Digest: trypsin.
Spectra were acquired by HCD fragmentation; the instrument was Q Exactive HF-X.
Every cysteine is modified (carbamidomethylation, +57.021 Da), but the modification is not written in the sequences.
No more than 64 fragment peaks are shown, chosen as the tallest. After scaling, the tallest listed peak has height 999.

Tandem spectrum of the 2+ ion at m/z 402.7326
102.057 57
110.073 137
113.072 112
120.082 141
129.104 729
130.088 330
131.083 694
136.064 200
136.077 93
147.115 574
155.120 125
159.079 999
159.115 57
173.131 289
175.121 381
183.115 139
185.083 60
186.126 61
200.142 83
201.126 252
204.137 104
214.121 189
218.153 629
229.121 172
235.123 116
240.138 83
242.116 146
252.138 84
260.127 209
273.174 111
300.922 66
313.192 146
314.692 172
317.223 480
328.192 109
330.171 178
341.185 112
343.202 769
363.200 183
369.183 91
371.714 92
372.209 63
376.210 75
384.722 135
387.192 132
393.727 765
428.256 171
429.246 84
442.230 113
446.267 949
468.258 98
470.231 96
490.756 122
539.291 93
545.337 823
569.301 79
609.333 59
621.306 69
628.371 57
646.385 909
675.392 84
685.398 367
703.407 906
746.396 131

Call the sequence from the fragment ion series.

The precursor has m/z 402.7326 and charge 2+, which gives a neutral mass of 803.451 Da.

y series, read from the C-terminus, beginning at water plus a proton (19.018):
y1 147.115: +128.097 = K
y2 218.153: +71.038 = A
y3 317.223: +99.070 = V
y4 446.267: +129.044 = E
y5 545.337: +99.070 = V
y6 646.385: +101.048 = T
y7 703.407: +57.022 = G
From the last y ion up to MH+: 101.05 = T

The b series is read from the N-terminus and starts from a proton (1.007):
b2 159.079: +158.072 = a gap that could be A + S, or G + T
b3 260.127: +101.048 = T

matched_peptide = TGTVEVAK; calculated_mass = 803.439 Da.

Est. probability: 99%
Annotated peaks: 159.079 b2, 446.267 y4, 646.385 y6, 703.407 y7, 545.337 y5, 343.202 y7-H2O++, 393.727 prec-H2O++, 129.104 y1-H2O, 131.083 a2, 218.153 y2, 147.115 y1, 317.223 y3, 685.398 y7-H2O, 130.088 y1-NH3, 201.126 y2-NH3, 260.127 b3, 330.171 TVE internal, 229.121 VE internal, 314.692 y6-H2O++, 428.256 y4-H2O, 242.116 b3-H2O, 387.192 GTVE internal, 341.185 b4-H2O, 273.174 y5++, 328.192 VEV internal, 470.231 b5-H2O, 200.142 y2-H2O, 569.301 b6-H2O, 102.057 Imm-E, 628.371 y6-H2O